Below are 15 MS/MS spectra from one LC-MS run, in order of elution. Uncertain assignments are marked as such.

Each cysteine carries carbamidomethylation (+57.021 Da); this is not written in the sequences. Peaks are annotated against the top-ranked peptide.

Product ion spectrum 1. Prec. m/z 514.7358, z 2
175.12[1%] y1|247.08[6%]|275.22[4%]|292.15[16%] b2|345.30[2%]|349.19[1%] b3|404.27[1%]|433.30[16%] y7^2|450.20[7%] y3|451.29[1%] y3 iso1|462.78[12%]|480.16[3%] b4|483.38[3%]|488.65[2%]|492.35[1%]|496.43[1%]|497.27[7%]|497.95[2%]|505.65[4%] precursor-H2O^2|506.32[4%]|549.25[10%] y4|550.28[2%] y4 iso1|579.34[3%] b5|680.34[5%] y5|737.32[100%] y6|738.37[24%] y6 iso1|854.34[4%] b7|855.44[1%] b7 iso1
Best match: YKGMVCDR - confident

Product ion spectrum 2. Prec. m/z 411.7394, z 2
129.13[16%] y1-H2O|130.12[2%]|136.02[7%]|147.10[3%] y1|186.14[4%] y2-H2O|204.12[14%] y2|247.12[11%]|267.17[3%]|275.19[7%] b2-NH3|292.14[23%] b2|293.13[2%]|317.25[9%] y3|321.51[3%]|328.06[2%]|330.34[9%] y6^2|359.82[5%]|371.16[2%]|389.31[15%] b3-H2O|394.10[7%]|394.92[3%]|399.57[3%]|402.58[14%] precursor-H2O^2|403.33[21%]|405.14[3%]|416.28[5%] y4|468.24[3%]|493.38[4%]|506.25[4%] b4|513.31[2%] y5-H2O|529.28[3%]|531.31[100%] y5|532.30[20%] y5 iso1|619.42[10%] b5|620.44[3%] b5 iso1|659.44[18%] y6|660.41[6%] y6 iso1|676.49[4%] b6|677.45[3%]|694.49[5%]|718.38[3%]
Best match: YKDVIGK - confident

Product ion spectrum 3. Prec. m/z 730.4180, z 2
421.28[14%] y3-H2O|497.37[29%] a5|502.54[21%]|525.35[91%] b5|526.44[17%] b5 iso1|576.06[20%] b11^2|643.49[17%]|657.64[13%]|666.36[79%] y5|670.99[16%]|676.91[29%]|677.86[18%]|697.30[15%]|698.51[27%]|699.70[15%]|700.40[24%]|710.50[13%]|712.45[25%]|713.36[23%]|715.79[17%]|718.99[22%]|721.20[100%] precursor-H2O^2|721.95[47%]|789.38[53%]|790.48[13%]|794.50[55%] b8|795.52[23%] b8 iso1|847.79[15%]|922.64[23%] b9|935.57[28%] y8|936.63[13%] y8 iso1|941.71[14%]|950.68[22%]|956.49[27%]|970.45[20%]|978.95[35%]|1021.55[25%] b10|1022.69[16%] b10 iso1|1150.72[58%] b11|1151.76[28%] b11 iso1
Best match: RVIGVPGDKVEYK - confident

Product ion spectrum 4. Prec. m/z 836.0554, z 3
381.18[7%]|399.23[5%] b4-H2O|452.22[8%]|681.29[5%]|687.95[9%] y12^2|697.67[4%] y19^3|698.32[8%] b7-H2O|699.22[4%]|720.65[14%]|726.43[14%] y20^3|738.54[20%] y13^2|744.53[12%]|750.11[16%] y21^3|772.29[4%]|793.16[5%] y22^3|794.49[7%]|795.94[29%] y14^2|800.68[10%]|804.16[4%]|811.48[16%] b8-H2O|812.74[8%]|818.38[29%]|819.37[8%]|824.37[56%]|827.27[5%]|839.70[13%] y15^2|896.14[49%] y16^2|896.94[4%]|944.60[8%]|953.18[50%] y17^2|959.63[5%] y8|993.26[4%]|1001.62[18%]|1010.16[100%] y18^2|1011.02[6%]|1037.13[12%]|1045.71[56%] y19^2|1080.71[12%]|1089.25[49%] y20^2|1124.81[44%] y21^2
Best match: EEASANNLSDTSQEAQEVQEAKK - confident

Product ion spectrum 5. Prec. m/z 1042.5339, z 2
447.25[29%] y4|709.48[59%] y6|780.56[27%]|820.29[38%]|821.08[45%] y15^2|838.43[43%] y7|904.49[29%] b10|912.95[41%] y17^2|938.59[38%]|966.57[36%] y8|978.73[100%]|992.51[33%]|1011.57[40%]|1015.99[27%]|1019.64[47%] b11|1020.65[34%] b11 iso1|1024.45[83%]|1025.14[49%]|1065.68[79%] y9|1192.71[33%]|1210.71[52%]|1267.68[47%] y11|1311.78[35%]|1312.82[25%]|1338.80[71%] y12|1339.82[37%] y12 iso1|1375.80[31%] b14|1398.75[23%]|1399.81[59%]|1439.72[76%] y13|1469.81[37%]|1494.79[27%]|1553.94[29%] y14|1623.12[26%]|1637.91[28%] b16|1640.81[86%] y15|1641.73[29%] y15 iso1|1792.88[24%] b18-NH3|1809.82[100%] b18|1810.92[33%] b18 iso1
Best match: TSAAISNTASDVKEYVGDKK - confident

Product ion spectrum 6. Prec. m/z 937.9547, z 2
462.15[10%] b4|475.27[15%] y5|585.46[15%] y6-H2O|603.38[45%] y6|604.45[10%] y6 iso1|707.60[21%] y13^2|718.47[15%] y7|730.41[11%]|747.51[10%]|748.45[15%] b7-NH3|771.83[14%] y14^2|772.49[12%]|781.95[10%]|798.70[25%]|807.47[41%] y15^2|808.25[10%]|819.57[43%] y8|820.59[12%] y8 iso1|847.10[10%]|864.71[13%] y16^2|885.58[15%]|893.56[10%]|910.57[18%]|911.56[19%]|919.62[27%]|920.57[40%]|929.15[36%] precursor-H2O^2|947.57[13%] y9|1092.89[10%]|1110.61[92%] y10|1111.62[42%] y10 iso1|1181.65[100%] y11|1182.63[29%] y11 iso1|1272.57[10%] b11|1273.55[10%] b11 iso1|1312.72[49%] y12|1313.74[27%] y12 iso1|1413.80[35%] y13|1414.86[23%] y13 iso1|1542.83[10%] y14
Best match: FNAETMAYQTDKGTGIK - confident

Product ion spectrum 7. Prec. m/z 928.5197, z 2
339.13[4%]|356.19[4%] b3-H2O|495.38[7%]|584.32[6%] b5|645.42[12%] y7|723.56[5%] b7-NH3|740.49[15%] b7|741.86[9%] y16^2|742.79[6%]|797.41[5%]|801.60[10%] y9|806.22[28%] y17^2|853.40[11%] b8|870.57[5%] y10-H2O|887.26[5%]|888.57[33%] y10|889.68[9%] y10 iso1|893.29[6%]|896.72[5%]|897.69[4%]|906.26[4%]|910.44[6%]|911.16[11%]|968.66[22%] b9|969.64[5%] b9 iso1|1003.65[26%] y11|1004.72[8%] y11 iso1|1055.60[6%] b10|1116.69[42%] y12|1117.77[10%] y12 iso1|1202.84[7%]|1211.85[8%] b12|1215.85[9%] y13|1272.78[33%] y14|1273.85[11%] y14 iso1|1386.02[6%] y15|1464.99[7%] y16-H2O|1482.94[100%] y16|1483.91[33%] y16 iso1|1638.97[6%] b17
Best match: MNKPIGVIDSGVGGLTVAK - confident

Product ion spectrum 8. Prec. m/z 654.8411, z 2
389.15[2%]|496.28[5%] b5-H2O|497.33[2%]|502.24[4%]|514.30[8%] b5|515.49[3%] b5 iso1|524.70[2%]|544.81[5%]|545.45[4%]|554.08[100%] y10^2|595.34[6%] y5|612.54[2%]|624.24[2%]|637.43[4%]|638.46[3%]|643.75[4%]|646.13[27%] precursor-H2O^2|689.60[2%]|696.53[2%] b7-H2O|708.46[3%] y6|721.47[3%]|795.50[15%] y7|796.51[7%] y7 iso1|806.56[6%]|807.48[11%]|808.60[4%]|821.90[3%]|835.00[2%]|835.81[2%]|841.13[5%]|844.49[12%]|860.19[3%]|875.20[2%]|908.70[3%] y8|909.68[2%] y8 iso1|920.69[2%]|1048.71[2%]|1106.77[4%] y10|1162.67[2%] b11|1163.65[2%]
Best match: SDPTLSIYDAVK - confident

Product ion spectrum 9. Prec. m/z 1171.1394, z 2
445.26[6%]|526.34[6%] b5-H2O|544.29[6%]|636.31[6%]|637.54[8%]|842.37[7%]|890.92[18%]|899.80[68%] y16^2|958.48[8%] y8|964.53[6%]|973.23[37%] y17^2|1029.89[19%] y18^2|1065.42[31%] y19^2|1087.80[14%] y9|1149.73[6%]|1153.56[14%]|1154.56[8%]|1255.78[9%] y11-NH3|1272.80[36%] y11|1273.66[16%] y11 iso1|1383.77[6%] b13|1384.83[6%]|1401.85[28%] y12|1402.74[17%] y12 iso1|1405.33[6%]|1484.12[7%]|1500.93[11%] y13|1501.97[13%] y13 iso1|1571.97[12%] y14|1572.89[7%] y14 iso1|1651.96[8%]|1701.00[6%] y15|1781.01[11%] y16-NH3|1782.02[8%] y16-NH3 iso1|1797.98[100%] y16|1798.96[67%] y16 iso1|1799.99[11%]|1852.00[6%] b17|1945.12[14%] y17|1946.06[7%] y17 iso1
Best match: IVALFPEAVEGQENQLLNTKK - confident

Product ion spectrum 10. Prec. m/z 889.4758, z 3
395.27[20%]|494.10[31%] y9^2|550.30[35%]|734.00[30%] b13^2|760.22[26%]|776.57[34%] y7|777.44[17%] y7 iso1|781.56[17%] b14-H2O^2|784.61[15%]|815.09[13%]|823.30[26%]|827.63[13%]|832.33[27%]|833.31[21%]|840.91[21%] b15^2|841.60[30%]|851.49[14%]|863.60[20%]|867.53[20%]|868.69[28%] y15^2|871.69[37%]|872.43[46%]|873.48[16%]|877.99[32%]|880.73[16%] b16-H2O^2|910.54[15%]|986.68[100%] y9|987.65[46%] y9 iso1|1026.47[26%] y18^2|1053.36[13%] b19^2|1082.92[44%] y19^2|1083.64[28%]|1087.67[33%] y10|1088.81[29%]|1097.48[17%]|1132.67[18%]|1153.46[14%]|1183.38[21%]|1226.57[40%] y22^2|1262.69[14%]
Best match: TNSTVIEVSYEKDITPITLSTLNK - possible / TNSTVIEVSYEKDITPITLSTINK - possible

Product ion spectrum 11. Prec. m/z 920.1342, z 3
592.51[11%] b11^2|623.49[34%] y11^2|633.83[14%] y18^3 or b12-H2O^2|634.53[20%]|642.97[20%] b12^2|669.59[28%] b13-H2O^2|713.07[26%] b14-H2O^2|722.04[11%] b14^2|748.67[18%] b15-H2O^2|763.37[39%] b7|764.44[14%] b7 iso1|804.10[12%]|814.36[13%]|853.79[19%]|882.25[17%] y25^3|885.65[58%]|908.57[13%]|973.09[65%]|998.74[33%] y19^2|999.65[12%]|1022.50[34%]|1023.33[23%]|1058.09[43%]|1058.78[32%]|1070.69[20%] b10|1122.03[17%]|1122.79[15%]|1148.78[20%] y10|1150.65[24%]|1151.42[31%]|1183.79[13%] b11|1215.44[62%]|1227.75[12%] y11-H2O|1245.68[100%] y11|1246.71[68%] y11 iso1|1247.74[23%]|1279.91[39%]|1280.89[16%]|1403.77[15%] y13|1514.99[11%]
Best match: DGFTKVDPPILTASAPEGTSELFHTK - probable

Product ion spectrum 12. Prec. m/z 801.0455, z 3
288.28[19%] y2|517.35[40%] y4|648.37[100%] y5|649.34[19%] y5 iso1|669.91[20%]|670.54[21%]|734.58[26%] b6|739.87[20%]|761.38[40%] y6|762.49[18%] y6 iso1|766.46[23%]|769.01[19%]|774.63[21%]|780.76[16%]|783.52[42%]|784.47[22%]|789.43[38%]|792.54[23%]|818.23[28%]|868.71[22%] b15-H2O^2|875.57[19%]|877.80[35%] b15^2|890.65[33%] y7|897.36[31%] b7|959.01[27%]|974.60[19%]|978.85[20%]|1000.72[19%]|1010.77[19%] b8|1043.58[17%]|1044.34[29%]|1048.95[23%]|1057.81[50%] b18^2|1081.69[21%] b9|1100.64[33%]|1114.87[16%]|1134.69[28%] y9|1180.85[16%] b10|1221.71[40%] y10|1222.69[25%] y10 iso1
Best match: YKTPEDYLAVSDEELMNDIR - confident

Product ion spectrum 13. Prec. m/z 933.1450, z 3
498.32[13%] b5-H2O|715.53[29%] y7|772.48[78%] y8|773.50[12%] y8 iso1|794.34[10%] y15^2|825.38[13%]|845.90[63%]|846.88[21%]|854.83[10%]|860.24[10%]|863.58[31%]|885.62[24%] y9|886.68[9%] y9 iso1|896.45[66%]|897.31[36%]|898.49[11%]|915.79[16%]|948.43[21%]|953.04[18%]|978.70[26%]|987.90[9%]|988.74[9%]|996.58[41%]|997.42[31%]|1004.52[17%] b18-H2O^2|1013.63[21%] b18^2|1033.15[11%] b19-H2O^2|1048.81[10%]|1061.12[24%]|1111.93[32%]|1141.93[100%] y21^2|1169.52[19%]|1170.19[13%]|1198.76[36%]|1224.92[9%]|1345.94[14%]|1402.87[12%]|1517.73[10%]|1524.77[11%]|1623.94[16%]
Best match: EISSVPENNLQEPQFSLLGPALEASK - possible

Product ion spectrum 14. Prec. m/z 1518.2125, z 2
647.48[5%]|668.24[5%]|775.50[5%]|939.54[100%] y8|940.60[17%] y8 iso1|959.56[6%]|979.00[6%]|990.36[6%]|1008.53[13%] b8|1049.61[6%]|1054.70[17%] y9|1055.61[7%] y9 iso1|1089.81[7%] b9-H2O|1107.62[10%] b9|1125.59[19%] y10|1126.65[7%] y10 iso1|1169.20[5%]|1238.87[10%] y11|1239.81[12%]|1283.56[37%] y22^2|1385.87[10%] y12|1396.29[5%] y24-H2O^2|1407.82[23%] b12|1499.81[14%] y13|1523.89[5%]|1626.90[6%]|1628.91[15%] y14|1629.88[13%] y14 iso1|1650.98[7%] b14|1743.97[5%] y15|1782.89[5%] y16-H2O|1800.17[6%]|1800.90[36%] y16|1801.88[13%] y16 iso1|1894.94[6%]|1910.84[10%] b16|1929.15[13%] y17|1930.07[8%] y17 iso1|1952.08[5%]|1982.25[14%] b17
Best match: LIEDYMQDVKGDENFIADGLSFEQMK - probable

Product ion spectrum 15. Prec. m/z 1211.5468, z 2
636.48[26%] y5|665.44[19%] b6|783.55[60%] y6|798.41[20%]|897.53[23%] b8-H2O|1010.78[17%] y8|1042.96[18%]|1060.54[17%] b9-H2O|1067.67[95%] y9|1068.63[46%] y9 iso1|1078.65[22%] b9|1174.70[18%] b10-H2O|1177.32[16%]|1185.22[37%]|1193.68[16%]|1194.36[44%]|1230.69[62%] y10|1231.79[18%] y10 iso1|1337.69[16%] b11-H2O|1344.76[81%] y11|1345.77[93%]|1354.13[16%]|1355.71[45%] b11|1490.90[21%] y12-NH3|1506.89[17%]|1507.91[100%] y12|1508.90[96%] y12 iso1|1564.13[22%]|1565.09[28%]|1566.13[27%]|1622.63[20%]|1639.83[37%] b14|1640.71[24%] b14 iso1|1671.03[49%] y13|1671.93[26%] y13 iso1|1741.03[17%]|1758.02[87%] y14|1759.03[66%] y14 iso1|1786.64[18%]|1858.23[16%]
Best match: SSFEDVSYYNYGNIFNFIDK - probable

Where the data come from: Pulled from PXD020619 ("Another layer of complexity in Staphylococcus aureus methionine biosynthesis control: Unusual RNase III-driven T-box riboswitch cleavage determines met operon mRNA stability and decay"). Organism(s): Staphylococcus aureus subsp. aureus str. Newman. Sample conditions: strain: Newman; material: cells; medium: chemically defined medium without methionine; treatment: methionine addition after methionine deprivation; dose: 10 mM methionine; time: 240 min after methionine addition; method: Orbitrap Elite, label-free. The proteins had been digested by trypsin. These are CID spectra. Fragment masses are of low resolution, good to about 0.5 m/z.